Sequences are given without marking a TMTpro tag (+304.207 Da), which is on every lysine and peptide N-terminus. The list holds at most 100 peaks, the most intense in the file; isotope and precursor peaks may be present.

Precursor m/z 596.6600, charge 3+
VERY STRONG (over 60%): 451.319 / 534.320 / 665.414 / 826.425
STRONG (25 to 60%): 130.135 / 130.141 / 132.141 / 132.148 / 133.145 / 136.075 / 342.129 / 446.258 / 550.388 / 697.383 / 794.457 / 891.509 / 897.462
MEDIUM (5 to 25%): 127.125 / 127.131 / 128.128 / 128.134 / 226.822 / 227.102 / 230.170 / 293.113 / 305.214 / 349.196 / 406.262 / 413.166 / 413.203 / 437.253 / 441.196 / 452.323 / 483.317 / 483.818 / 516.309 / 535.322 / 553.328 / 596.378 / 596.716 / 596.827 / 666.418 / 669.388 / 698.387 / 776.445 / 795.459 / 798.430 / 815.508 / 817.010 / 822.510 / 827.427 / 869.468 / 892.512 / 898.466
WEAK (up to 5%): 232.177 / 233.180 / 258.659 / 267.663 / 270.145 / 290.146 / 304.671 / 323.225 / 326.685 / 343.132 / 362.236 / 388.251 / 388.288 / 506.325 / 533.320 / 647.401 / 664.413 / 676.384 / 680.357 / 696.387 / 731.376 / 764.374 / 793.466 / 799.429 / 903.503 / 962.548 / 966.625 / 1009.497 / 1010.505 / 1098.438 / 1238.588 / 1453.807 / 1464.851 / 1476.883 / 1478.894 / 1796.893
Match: TQYEAPEDVK (confidence 0.99)
Modifications: only the fixed ones; Elemental formula: C67[13C]14H128N14[15N]4O26; Calculated mass: 1786.9598 Da; Precursor error: -0.9 ppm; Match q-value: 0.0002; Protein match: Uncharacterized protein (Bd0274, Q6MR27); Location: 160-169; Residues whose order the peaks leave open: none
Fragment annotation:
reporter ion	127.125
reporter ion	127.131
reporter ion	128.128
reporter ion	128.134
reporter ion	130.135
reporter ion	130.141
reporter ion	132.141
reporter ion	132.148
reporter ion	133.145
imm(Y)	136.075
PE internal	227.102
YE internal	293.113
intact tag	305.214
PED internal	342.129
PED internal iso1	343.132
b1	406.262
APED internal	413.166
y5-H2O²⁺	437.253
PEDV internal	441.196
y5²⁺	446.258
y1	451.319
y1 iso1	452.323
a2	506.325
b2-H2O	516.309
b2	534.320
b2 iso1	535.322
y2	550.388
y3-H2O	647.401
y3	665.414
y3 iso1	666.418
a3	669.388
b3-NH3	680.357
b3	697.383
b3 iso1	698.387
y4-H2O	776.445
y4	794.457
y4 iso1	795.459
a4	798.430
a4 iso1	799.429
b4	826.425
b4 iso1	827.427
a5	869.468
y5	891.509
y5 iso1	892.512
b5	897.462
b5 iso1	898.466
y6	962.548
b8	1238.588

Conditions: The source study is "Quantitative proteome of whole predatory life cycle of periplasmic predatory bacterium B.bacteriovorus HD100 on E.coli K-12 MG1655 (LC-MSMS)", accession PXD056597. This one is from Bdellovibrio bacteriovorus HD100. Recorded for this sample: strain: HD100 and K-12 MG1655; material: cell pellet; genotype: wild type; medium: Ca/HEPES buffer. Proteins were subjected to digestion with trypsin. The experiment used Orbitrap Fusion Lumos as its mass spectrometer.